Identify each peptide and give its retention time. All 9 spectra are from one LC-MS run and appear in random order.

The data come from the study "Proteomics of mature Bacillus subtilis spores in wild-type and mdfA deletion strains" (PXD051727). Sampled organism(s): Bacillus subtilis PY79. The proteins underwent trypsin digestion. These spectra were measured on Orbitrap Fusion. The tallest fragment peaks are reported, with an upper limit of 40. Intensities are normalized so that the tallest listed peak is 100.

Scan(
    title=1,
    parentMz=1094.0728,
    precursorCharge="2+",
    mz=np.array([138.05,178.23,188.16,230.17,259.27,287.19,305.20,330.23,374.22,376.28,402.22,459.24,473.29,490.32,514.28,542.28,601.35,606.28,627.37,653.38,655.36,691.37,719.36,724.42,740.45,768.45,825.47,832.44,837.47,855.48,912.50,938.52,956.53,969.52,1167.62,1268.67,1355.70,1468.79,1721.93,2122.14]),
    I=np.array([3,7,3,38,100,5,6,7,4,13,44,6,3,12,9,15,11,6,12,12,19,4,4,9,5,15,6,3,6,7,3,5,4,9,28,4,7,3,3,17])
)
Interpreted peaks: 376.28 [y1 +K[TMT6plex]]; 490.32 [y2 +N]; 653.38 [y3 +Y]; 724.42 [y4 +A]; 825.47 [y5 +T]; 912.50 [y6 +S]; 969.52 [y7 +G]; 1167.62 [y9 +PT]; 1268.67 [y10 +T]; 1355.70 [y11 +S]; 1468.79 [y12 +I]; 287.19 [b1 +[TMT6plex]-G]; 402.22 [b2 +D]; 459.24 [b3 +G]; 606.28 [b4 +M[Oxidation]]; 719.36 [b5 +I]; 832.44 [b6 +I]; 473.29 [y2-17]; 1721.93 [y15-64]; 542.28 [b4-64]; 655.36 [b5-64]; 768.45 [b6-64]; 855.48 [b7-64]; 956.53 [b8-64]; 374.22 [a2]; 691.37 [a5]; 230.17 [whole tag]
Hits:
* [TMT6plex]-GDGM[Oxidation]IISTPTGSTAYNK[TMT6plex] (almost certain)
Eluted at 47.8 min

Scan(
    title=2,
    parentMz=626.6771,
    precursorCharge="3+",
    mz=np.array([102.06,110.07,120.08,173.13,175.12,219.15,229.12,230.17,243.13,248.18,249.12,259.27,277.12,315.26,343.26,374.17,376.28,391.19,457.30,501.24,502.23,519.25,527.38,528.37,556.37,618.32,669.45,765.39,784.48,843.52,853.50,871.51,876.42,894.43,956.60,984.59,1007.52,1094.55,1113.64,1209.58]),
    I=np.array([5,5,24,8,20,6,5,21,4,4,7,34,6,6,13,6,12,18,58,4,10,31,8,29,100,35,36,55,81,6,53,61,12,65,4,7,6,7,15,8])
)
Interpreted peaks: 175.12 [y1 +R]; 391.19 [y3 +SE]; 519.25 [y4 +Q]; 618.32 [y5 +V]; 765.39 [y6 +F]; 894.43 [y7 +E]; 1007.52 [y8 +I]; 1094.55 [y9 +S]; 1209.58 [y10 +D]; 343.26 [b1 +[TMT6plex]-L]; 457.30 [b2 +N]; 556.37 [b3 +V]; 669.45 [b4 +L]; 784.48 [b5 +D]; 871.51 [b6 +S]; 984.59 [b7 +I]; 1113.64 [b8 +E]; 374.17 [y3-17]; 501.24 [y4-18]; 502.23 [y4-17]; 876.42 [y7-18]; 853.50 [b6-18]; 315.26 [a1]; 528.37 [a3]; 843.52 [a6]; 956.60 [a7]; 229.12 [int. LD]; 243.13 [int. IE]; 249.12 [int. EF-28]; 277.12 [int. EF]; 102.06 [imm E]; 120.08 [imm F]; 230.17 [whole tag]
Hits:
* [TMT6plex]-LNVLDSIEFVQSER (almost certain)
Eluted at 90.4 min

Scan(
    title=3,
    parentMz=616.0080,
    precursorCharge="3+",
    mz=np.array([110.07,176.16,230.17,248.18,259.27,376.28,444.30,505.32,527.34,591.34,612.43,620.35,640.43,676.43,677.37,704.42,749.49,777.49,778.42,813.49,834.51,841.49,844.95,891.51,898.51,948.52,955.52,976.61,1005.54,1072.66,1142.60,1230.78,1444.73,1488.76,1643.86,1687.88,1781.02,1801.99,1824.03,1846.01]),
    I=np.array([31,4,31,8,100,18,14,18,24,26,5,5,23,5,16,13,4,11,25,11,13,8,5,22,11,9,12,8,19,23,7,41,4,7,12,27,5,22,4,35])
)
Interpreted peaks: 376.28 [y1 +K[TMT6plex]]; 505.32 [y2 +E]; 620.35 [y3 +D]; 677.37 [y4 +G]; 778.42 [y5 +T]; 891.51 [y6 +I]; 948.52 [y7 +G]; 1005.54 [y8 +G]; 1142.60 [y9 +H]; 444.30 [b2 +[TMT6plex]-TL]; 591.34 [b3 +M[Oxidation]]; 704.42 [b4 +I]; 841.49 [b5 +H]; 898.51 [b6 +G]; 955.52 [b7 +G]; 527.34 [b3-64]; 640.43 [b4-64]; 777.49 [b5-64]; 834.51 [b6-64]; 676.43 [a4]; 813.49 [a5]; 1846.01 [precursor]; 110.07 [imm H]; 230.17 [whole tag]
Hits:
* [TMT6plex]-TLM[Oxidation]IHGGITGDEK[TMT6plex] (almost certain)
Eluted at 44.0 min

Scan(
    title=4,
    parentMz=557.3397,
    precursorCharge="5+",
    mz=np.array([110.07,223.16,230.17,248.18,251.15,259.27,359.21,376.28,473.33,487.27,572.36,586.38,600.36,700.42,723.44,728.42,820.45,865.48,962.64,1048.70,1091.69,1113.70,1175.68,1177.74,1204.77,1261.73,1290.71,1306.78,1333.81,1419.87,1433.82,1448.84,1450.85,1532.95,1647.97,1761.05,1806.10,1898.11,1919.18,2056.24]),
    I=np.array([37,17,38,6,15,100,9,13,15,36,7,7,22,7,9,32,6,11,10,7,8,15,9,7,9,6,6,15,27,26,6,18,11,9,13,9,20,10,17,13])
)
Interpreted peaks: 376.28 [y1 +K[TMT6plex]]; 962.64 [y4 +QTK[TMT6plex]]; 1091.69 [y5 +E]; 1204.77 [y6 +L]; 1333.81 [y7 +E]; 359.21 [b1 +[TMT6plex]-E]; 487.27 [b2 +Q]; 600.36 [b3 +L]; 728.42 [b4 +Q]; 865.48 [b5 +H]; 572.36 [a3]; 700.42 [a4]; 110.07 [imm H]; 230.17 [whole tag]
Hits:
* [TMT6plex]-EQLQHLK[TMT6plex]NELEQTK[TMT6plex]K[TMT6plex] (almost certain)
Eluted at 41.8 min

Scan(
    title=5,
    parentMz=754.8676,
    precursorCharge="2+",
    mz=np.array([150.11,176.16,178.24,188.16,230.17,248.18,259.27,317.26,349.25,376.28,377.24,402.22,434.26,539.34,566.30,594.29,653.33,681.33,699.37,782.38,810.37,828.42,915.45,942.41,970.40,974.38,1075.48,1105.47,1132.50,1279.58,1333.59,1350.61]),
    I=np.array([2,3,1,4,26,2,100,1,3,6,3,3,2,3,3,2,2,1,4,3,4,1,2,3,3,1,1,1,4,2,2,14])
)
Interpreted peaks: 376.28 [y1 +K[TMT6plex]]; 539.34 [y2 +Y]; 699.37 [y3 +C[Carbamidomethyl]]; 828.42 [y4 +E]; 915.45 [y5 +S]; 1075.48 [y6 +C[Carbamidomethyl]]; 1132.50 [y7 +G]; 377.24 [b1 +[TMT6plex]-F]; 434.26 [b2 +G]; 594.29 [b3 +C[Carbamidomethyl]]; 681.33 [b4 +S]; 810.37 [b5 +E]; 970.40 [b6 +C[Carbamidomethyl]]; 349.25 [a1]; 566.30 [a3]; 653.33 [a4]; 782.38 [a5]; 942.41 [a6]; 230.17 [whole tag]
Hits:
* [TMT6plex]-FGC[Carbamidomethyl]SEC[Carbamidomethyl]YK[TMT6plex] (almost certain)
Eluted at 39.9 min

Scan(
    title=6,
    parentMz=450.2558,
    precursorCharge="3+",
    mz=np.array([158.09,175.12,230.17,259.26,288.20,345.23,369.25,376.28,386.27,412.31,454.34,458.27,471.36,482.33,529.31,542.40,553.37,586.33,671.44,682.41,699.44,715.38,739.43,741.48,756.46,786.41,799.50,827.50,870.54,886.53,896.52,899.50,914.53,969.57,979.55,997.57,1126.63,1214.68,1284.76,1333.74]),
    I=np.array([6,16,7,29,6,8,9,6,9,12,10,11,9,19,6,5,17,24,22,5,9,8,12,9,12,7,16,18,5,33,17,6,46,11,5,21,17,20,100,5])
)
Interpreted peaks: 175.12 [y1 +R]; 288.20 [y2 +L]; 386.27 [b1 +[TMT6plex]-R]; 699.44 [b4 +IAE]; 756.46 [b5 +G]; 827.50 [b6 +A]; 914.53 [b7 +S]; 158.09 [y1-17]; 458.27 [y4-64]; 529.31 [y5-64]; 586.33 [y6-64]; 715.38 [y7-64]; 786.41 [y8-64]; 899.50 [y9-64]; 482.33 [b2-17]; 553.37 [b3-17]; 682.41 [b4-17]; 739.43 [b5-17]; 896.52 [b7-18]; 997.57 [b8-64]; 471.36 [a2]; 542.40 [a3]; 671.44 [a4]; 799.50 [a6]; 886.53 [a7]; 230.17 [whole tag]
Hits:
* [TMT6plex]-RIAEGASM[Oxidation]LR (almost certain)
Eluted at 25.5 min

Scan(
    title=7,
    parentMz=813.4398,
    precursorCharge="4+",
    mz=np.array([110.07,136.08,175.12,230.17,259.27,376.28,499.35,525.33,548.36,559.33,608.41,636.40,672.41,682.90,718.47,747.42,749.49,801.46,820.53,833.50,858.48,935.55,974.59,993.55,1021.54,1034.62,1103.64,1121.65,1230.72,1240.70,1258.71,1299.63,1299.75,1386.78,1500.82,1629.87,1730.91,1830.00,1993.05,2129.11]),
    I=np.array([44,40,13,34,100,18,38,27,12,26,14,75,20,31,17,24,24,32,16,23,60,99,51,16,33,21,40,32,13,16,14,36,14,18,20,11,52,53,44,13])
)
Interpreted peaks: 175.12 [y1 +R]; 974.59 [y6]; 1299.75 [y9 +PID]; 1386.78 [y10 +S]; 1500.82 [y11 +N]; 1629.87 [y12 +E]; 1730.91 [y13 +T]; 1830.00 [y14 +V]; 1993.05 [y15 +Y]; 499.35 [b3 +[TMT6plex]-LGV]; 636.40 [b4 +H]; 749.49 [b5 +I]; 820.53 [b6 +A]; 935.55 [b7 +D]; 1034.62 [b8 +V]; 1121.65 [b9 +S]; 1258.71 [b10 +H]; 1103.64 [b9-18]; 1240.70 [b10-18]; 608.41 [a4]; 1230.72 [a10]; 110.07 [imm H]; 136.08 [imm Y]; 230.17 [whole tag]
Hits:
* [TMT6plex]-LGVHIADVSHYVTENSPIDK[TMT6plex]EALER (almost certain)
Eluted at 116.2 min

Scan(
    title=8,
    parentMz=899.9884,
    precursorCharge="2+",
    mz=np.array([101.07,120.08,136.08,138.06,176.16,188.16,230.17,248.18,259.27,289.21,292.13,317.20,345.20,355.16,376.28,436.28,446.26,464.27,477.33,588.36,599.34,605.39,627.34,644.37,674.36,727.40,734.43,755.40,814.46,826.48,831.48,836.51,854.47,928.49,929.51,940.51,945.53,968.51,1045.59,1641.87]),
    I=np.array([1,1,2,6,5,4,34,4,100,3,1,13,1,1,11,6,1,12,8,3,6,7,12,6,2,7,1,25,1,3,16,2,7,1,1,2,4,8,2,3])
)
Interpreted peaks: 376.28 [y1 +K[TMT6plex]]; 477.33 [y2 +T]; 605.39 [y3 +Q]; 734.43 [y4 +E]; 831.48 [y5 +P]; 945.53 [y6 +N]; 317.20 [b1 +[TMT6plex]-S]; 464.27 [b2 +F]; 627.34 [b3 +Y]; 755.40 [b4 +Q]; 854.47 [b5 +V]; 968.51 [b6 +N]; 588.36 [y3-17]; 814.46 [y5-17]; 446.26 [b2-18]; 289.21 [a1]; 436.28 [a2]; 599.34 [a3]; 727.40 [a4]; 826.48 [a5]; 940.51 [a6]; 292.13 [int. YQ]; 355.16 [int. PEQ]; 101.07 [imm Q]; 120.08 [imm F]; 136.08 [imm Y]; 230.17 [whole tag]
Hits:
* [TMT6plex]-SFYQVNPEQTK[TMT6plex] (almost certain)
Eluted at 48.3 min

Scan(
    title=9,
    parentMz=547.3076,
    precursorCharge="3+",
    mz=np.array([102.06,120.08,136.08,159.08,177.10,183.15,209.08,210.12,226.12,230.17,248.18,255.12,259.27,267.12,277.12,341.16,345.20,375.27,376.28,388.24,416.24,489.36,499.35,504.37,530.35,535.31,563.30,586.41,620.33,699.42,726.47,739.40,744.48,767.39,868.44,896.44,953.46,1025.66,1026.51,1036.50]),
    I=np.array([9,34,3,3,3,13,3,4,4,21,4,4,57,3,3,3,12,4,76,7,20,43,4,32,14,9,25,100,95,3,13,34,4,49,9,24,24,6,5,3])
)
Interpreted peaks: 376.28 [y1 +K[TMT6plex]]; 489.36 [y2 +I]; 586.41 [y3 +P]; 744.48 [y5 +GT]; 345.20 [b1 +[TMT6plex]-D]; 416.24 [b2 +A]; 563.30 [b3 +F]; 620.33 [b4 +G]; 767.39 [b5 +F]; 896.44 [b6 +E]; 953.46 [b7 +G]; 726.47 [y5-18]; 1036.50 [b8-18]; 388.24 [a2]; 535.31 [a3]; 739.40 [a5]; 868.44 [a6]; 159.08 [int. GT]; 277.12 [int. FE]; 102.06 [imm E]; 120.08 [imm F]; 230.17 [whole tag]
Hits:
* [TMT6plex]-DAFGFEGTPIK[TMT6plex] (almost certain)
Eluted at 67.4 min